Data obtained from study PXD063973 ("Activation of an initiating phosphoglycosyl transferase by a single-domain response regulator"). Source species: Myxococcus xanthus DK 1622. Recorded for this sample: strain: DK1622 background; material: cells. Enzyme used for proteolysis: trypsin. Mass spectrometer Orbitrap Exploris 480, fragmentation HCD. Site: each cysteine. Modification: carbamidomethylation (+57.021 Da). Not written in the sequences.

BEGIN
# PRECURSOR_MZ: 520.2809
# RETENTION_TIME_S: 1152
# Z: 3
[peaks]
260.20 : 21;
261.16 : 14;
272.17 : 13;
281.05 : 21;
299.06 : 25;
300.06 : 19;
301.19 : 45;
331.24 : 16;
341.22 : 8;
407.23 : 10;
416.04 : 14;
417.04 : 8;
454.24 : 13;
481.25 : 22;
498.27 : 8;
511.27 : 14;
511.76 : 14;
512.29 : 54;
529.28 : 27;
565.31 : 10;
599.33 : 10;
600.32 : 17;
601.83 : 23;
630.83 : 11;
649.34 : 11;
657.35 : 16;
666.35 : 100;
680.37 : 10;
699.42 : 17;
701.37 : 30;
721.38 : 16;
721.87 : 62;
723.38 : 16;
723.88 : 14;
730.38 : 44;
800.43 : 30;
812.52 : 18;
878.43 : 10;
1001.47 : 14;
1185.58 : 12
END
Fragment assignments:
y3 +LAK	331.24
y10²⁺	601.83
y11²⁺ +E	666.35
y12²⁺ +Q	730.38
y11-H2O²⁺	657.35
y12-H2O²⁺	721.38
y12-NH3²⁺	721.87
Ranked matches:
#1 VQEEVQRPFDLAK, very likely
Modified residues: none
Precursor error: +3.7 ppm
Residues the ladder does not order: E4-D10, L11-K13